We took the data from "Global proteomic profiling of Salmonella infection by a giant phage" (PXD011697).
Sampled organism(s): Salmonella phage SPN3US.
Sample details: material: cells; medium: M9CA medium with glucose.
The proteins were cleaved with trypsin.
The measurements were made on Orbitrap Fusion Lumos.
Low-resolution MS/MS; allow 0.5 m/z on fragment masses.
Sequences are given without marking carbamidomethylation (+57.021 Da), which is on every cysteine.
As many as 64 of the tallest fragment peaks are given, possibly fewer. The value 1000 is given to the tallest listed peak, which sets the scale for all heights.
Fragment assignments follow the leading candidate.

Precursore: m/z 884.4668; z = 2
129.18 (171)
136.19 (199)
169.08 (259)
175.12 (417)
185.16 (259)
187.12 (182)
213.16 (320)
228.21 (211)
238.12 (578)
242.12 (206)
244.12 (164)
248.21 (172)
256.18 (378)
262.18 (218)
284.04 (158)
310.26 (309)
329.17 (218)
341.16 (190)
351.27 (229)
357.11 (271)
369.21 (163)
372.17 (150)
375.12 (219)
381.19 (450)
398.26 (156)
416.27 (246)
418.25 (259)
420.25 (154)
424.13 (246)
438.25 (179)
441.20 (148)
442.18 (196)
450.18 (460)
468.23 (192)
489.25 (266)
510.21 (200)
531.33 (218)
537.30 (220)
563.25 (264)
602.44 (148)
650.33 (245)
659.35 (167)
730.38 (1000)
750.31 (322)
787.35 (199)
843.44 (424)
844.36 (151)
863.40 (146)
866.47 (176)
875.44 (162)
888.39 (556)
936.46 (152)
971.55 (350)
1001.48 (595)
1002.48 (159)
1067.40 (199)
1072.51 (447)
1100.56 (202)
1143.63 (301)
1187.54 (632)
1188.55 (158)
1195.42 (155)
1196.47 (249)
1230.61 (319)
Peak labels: y1 at 175.12 | y3 at 416.27 | y4 at 531.33 | y5 at 659.35 | y6 at 787.35 | y7 at 888.39 | y8 at 1001.48 | y9 at 1100.56 | y10 at 1187.54 | y13^2 at 730.38 | b2 at 213.16 | b3 at 310.26 | b4 at 381.19 | b5 at 468.23 | y3-H2O at 398.26 | b5-H2O at 450.18 | b6-H2O at 563.25 | b7-H2O at 650.33 | a2 at 185.16 | p-H2O^2 at 875.44 | y8 13C at 1002.48 | y10 13C at 1188.55
Potential peptides: {"[Delta:H(2)C(2)]-DAPASISVITQQDLQR": "medium"}
Neutral mass: 1766.919 Da